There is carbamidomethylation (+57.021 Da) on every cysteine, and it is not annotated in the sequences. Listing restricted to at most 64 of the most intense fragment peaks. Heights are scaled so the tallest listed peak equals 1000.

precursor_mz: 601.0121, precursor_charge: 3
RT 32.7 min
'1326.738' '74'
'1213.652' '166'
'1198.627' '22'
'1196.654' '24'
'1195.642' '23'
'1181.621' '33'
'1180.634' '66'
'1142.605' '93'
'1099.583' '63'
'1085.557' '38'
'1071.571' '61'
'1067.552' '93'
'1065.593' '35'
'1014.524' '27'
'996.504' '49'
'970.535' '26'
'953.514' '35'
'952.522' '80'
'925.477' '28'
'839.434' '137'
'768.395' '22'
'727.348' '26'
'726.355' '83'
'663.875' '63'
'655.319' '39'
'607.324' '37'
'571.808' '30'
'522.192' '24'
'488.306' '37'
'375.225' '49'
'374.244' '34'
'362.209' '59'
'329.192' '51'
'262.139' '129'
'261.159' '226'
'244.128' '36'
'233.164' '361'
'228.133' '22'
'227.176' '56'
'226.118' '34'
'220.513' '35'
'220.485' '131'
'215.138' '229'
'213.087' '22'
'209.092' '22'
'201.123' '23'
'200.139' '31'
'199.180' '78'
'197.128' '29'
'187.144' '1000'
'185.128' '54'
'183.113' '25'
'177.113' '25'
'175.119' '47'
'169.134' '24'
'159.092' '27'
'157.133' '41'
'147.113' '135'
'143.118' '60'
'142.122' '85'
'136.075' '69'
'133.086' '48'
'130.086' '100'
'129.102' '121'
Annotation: y1-H2O (129.102), y1-NH3 (130.086), y1 (147.113), internal-IA-CO (157.133), internal-IA (185.128), a2 (187.144), b2-H2O (197.128), internal-II-CO (199.180), internal-PD (213.087), b2 (215.138), internal-II (227.176), internal-IF-CO (233.164), y2-H2O (244.128), internal-IF (261.159), y2 (262.139), b3 (362.209), internal-IFI (374.244), y3 (375.225), y4 (488.306), y10²⁺ (571.808), y11²⁺ (607.324), y12²⁺ (663.875), y8-H2O (952.522), y8-NH3 (953.514), y8 (970.535), y9 (1071.571), y10 (1142.605), y11-H2O (1195.642), y11-H2O+i (1196.654), y11 (1213.652), y12 (1326.738)
Call: TIFIIAATNRPDILDK
Match probability: 0.99
Modified residues: none
Formula: C82H137N21O24
Precursor mass error: -0.0 ppm
Matched intensity: 69%
Backbone bonds with an ion: 11 of 15
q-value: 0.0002
Organism: Plasmodium falciparum
Neutral mass: 1800.014 Da
Order not fixed by the main ion series: T1-I2, N9-D12

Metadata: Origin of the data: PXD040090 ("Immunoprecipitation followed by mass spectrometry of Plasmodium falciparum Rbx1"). Origin (species): Plasmodium falciparum 3D7. Conditions of this sample: genotype: episomal PfRbx1-myc expression; treatment: Myc-Trap immunoprecipitation; extract: anti-Myc immunoprecipitate eluate. The protein sample was treated with trypsin for digestion. MS instrument: Q Exactive HF | fragmentation: HCD.